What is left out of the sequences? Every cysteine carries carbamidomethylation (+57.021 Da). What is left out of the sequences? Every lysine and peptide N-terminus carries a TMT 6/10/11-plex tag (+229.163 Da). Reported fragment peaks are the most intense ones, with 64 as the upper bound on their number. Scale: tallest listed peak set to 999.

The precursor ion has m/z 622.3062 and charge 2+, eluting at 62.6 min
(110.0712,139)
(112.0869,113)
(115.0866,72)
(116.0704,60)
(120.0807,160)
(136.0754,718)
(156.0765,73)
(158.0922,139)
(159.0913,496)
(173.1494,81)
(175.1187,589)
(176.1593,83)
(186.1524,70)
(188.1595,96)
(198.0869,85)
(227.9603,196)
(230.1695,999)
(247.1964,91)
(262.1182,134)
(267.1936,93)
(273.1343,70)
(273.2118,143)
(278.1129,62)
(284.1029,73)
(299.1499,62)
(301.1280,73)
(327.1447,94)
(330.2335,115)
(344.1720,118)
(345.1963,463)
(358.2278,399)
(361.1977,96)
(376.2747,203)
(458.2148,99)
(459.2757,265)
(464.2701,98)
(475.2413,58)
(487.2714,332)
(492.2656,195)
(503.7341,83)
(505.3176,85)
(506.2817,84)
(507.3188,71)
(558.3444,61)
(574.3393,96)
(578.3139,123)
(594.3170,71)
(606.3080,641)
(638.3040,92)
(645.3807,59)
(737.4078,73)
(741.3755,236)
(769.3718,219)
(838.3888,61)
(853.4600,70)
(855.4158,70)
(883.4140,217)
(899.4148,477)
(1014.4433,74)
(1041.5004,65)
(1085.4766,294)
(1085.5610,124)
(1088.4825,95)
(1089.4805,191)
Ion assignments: 112.09 -> R-NH3 immonium, 120.08 -> F immonium, 136.08 -> Y immonium, 158.09 -> y1-NH3+, 159.09 -> W immonium, 175.12 -> y1+, 230.17 -> tag ion, 262.12 -> int. FN, 273.13 -> int. NW-CO, 278.11 -> int. NY, 301.13 -> int. NW, 344.17 -> y2-NH3+, 345.20 -> b1+, 361.20 -> y2+, 458.21 -> y3-NH3+, 464.27 -> a2+, 475.24 -> y3+, 492.27 -> b2+, 578.31 -> a3+, 606.31 -> b3+, 638.30 -> y4+, 741.38 -> a4+, 769.37 -> b4+, 855.42 -> a5+, 883.41 -> b5+, 899.41 -> y6+
Sequence: DFNYNWR
How sure: 99%
Monoisotopic mass: 1242.5985 Da
Precursor error: -0.5 ppm
Matched intensity: 60%
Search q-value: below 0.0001
Source protein: Karst, isoform E (kst, A8JNJ6)
Taxon: Drosophila melanogaster
Order not shown by the fragments: none

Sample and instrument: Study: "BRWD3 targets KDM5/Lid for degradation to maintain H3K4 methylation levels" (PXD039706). Sample organism: Drosophila melanogaster. Recorded for this sample: material: embryos; time: 18-24 h after egg laying; extract: anti-HA immunoprecipitation; mixed conditions: BRWD3-HA IP and Oregon-R control IP, 3 replicates each. The proteins underwent trypsin digestion. Note that the data were acquired on Orbitrap Fusion with HCD fragmentation.